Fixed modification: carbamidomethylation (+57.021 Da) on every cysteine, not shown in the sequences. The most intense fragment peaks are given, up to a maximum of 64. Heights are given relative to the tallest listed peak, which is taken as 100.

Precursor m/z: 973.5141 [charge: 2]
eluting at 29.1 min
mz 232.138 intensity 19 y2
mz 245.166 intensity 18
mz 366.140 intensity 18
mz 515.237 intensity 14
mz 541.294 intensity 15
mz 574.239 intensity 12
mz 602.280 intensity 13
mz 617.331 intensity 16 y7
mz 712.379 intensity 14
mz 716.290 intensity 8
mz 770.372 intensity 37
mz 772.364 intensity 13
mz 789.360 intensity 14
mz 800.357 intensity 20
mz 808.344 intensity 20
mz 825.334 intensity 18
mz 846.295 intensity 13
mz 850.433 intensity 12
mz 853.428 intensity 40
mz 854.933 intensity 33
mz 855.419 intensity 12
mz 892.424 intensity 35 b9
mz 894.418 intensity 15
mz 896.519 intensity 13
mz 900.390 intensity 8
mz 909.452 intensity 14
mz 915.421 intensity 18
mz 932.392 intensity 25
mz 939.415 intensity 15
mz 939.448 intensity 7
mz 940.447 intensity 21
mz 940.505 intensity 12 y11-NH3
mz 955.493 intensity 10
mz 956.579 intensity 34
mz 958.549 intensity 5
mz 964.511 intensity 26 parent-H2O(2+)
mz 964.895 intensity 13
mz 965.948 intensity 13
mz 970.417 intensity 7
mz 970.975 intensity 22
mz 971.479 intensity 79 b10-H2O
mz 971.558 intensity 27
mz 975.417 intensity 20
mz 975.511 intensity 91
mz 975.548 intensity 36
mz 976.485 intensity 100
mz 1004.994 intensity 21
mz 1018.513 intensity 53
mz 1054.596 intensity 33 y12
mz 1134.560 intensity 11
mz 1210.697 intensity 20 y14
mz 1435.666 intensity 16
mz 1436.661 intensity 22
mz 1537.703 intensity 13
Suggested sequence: HSVTSSHGVPLGGIGAGSIGR [60%]

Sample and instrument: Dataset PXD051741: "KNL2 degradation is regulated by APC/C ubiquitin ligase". Species of origin: Arabidopsis thaliana. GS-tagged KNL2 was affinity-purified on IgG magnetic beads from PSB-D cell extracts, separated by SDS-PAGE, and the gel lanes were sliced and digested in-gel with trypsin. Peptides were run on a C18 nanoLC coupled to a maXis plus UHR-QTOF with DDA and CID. Recorded for this sample: extract: IgG bead affinity purification, in-gel tryptic digest. The proteins were cleaved with trypsin. MS used: maXis.